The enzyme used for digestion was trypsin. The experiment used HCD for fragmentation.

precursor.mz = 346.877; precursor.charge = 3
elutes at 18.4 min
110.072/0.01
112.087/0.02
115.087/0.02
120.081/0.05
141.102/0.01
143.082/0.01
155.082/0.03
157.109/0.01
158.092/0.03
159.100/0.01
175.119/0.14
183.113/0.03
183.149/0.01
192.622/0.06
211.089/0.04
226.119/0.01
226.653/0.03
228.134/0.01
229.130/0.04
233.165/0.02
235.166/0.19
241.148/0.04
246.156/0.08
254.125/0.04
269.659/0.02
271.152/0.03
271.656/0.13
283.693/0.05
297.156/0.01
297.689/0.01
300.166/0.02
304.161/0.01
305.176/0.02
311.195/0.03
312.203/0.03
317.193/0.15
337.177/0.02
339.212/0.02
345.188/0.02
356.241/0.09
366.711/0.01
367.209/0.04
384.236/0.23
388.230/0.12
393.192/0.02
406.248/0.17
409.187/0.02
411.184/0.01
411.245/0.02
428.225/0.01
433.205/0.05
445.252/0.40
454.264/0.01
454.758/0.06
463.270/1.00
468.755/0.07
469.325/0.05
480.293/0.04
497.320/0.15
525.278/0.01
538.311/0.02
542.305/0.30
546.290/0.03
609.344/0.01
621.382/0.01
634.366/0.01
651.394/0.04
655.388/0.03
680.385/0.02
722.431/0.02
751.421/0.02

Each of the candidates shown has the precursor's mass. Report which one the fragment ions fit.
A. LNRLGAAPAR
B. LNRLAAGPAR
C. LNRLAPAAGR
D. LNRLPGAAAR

Select D (LNRLPGAAAR). Per candidate, the matched b and y ions number 11 for A, 11 for B, 10 for C and 18 for D.

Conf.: very strong
Ions assigned: 463.27: y9^2, 445.25: y5, 542.31: y6, 384.24: b3, 406.25: y8^2, 497.32: b4, 317.19: y3, 175.12: y1, 271.66: y6^2, 388.23: y4, 356.24: a3, 246.16: y2, 454.76: y9-NH3^2, 192.62: b3^2, 469.33: a4, 651.39: b6, 367.21: b3-NH3, 480.29: b4-NH3, 229.13: y2-NH3, 155.08: internal PG, 655.39: y7, 271.15: internal NR, 158.09: y1-NH3, 112.09: R-NH3 immonium, 300.17: y3-NH3, 722.43: b7, 115.09: internal AA-CO, 228.13: b2, 159.10: y3^2, 634.37: b6-NH3, 143.08: internal AA, 297.69: b5^2, 428.23: y5-NH3, 226.12: internal PGA, 297.16: internal PGAA, 157.11: y1-H2O, 525.28: y6-NH3